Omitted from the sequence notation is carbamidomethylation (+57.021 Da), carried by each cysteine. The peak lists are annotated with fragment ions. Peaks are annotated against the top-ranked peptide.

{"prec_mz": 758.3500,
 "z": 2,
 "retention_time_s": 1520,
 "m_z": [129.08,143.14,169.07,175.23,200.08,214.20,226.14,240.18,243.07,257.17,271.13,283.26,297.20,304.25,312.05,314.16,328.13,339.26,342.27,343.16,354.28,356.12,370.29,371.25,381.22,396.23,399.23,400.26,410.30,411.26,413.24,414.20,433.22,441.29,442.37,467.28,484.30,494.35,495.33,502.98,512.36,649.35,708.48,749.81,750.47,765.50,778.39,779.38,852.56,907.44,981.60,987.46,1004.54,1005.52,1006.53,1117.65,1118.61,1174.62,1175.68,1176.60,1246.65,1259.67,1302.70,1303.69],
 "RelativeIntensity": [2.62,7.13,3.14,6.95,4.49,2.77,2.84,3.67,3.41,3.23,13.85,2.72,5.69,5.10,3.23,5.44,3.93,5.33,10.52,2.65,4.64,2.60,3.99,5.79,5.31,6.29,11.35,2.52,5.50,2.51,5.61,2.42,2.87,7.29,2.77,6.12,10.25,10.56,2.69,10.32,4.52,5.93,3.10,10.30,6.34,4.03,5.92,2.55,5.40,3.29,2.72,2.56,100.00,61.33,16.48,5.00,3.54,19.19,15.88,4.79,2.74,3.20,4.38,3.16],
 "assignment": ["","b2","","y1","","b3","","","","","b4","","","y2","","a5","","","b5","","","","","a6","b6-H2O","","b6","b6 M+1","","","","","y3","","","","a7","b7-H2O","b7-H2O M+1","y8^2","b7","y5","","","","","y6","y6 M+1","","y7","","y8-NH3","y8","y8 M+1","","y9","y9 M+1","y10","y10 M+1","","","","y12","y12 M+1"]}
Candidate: AAAGAGLPEESEEER (99%)
Chemical formula: C61H98N18O27 | Precursor error: +0.4 ppm | Explained intensity: 69% | Bond coverage: 12 of 14 | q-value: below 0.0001 | Source protein: EF hand domain-containing protein (TGME49_227800, S8GFP6)

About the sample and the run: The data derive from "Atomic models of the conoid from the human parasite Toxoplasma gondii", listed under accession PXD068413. The sample material stems from Toxoplasma gondii. Enzyme used for proteolysis: trypsin. Analysis was carried out on Orbitrap Eclipse. Fragment masses are of low resolution, good to about 0.5 m/z.